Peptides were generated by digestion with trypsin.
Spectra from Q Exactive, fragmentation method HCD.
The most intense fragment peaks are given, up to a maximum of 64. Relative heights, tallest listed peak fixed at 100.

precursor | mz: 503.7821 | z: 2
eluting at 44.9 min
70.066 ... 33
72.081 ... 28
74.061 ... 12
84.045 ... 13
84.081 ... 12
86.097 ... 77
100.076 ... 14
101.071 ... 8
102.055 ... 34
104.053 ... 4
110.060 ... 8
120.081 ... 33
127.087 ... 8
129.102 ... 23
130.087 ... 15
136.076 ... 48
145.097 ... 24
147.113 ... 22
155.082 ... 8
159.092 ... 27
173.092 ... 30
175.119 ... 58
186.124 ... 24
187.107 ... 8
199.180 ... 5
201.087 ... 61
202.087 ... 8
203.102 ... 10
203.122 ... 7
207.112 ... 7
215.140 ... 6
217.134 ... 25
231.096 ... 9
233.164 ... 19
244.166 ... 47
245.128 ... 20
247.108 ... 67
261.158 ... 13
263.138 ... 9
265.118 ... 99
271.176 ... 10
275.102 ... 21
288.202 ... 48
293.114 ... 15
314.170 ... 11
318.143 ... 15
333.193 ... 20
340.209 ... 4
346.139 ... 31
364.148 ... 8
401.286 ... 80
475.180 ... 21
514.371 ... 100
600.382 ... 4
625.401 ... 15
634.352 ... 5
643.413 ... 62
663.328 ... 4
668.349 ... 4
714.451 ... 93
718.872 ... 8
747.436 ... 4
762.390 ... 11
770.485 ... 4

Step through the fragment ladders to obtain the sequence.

The neutral mass of the precursor (m/z 503.7821, 2+) is 1005.550 Da.

y series, C-terminal residue first, counted from water plus a proton (19.018):
y1 175.119: +156.101 = R
y2 288.202: +113.083 = L/I
y3 401.286: +113.084 = L/I
y4 514.371: +113.085 = L/I
y5 643.413: +129.042 = E
y6 714.451: +71.038 = A
Remainder from the last y ion to MH+: 292.11 = possibly E + Y

From a start of one proton (1.007), the b ions read from the N-terminal end:
b2 293.114: +292.107 = possibly E + Y
b3 364.148: +71.034 = A

Together the steps give <gap 292.107>AELLLR, with each open stretch written as its mass. Read L as L or I.

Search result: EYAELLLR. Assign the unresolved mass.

292.107 = EY (calculated 292.106)
Calculated mass 1005.549 Da; observed 1005.550 Da.

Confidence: 0.99
Peaks accounted for: 175.119 [y1], 288.202 [y2], 401.286 [y3], 514.371 [y4], 643.413 [y5], 714.451 [y6], 293.114 [b2], 364.148 [b3], 271.176 [y2-NH3], 625.401 [y5-H2O], 275.102 [b2-H2O], 346.139 [b3-H2O], 475.180 [b4-H2O], 102.055 [a1], 265.118 [a2], 173.092 [internal AE-CO], 201.087 [internal AE], 314.170 [internal AEL], 84.045 [E-H2O immonium], 86.097 [L/I immonium], 136.076 [Y immonium]